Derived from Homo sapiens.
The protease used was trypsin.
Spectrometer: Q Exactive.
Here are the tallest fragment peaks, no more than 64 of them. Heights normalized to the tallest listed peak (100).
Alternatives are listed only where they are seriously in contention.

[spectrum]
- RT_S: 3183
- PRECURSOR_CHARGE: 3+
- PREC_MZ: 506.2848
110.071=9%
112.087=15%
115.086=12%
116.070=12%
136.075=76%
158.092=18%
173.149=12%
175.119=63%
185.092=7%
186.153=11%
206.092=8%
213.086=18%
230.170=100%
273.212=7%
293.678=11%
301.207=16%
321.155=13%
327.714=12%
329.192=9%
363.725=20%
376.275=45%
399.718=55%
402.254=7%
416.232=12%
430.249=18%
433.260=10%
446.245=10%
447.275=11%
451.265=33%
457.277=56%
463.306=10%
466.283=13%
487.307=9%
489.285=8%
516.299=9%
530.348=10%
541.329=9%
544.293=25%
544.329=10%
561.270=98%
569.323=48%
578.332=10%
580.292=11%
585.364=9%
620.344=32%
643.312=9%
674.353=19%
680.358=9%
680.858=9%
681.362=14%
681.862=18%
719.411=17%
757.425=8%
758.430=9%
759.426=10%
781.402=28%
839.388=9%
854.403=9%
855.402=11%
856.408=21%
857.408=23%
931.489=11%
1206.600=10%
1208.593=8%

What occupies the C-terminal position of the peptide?
It is lysine (K).

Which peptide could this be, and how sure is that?
(tmt)-AERPDVDEK(tmt) (0.99)

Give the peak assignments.
112.09 imm R-NH3, 230.17 tag ion, 273.21 a1, 293.68 b3++, 301.21 b1, 376.28 y1, 399.72 b5++, 402.25 a2, 430.25 b2, 487.31 y2-H2O, 569.32 b3-NH3, 620.34 y3, 719.41 y4, 781.40 b5-NH3, 931.49 y6

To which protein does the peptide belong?
Cytoplasmic dynein 1 heavy chain 1 (DYNC1H1, Q14204), residues 3719 to 3727.